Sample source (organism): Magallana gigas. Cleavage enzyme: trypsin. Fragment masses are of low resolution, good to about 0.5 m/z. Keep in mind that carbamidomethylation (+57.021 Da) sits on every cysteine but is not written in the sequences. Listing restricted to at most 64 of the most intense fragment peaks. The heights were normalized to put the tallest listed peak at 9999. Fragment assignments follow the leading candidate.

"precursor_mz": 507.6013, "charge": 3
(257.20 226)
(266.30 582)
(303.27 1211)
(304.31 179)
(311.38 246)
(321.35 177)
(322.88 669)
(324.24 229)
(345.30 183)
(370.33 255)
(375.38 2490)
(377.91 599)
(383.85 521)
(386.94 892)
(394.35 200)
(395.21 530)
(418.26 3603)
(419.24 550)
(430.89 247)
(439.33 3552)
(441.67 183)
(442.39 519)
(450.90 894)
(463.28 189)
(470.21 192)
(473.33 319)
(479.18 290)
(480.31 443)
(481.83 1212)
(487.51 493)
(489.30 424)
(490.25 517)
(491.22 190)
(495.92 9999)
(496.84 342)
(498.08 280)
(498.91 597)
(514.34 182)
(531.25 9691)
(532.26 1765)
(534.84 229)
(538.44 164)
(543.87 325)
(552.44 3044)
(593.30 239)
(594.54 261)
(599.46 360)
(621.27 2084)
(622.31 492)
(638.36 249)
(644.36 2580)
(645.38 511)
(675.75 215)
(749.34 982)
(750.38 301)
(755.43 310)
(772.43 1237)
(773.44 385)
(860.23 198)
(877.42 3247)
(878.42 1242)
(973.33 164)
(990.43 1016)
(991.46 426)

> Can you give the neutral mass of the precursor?
The calculation (m/z − 1.00728) × 3 returns 1519.782 Da.

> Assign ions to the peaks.
m/z 303.27: y2
m/z 418.26: y3
m/z 531.25: y4
m/z 644.36: y5
m/z 772.43: y6
m/z 386.94: y6++
m/z 450.90: y7++
m/z 599.46: y10++
m/z 324.24: b2
m/z 395.21: b3
m/z 621.27: b5
m/z 749.34: b6
m/z 375.38: b6++
m/z 877.42: b7
m/z 439.33: b7++
m/z 990.43: b8
m/z 495.92: b8++
m/z 552.44: b9++
m/z 755.43: y6-NH3
m/z 490.25: b4-H2O
m/z 593.30: a5
m/z 419.24: y3 isotope
m/z 491.22: b4-H2O isotope
m/z 532.26: y4 isotope
m/z 622.31: b5 isotope
m/z 645.38: y5 isotope
m/z 750.38: b6 isotope
m/z 773.44: y6 isotope
m/z 878.42: b7 isotope
m/z 991.46: b8 isotope

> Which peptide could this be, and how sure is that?
YCALLQQLIDQR (99%)

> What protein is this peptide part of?
Vitellogenin (A0A8W8LNZ3), residues 1437 to 1448; it is shared, with other genes numbering 2.

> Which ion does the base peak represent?
The signal at m/z 495.92 corresponds to b8++, namely the first 8 residues (YCALLQQL), charge 2+.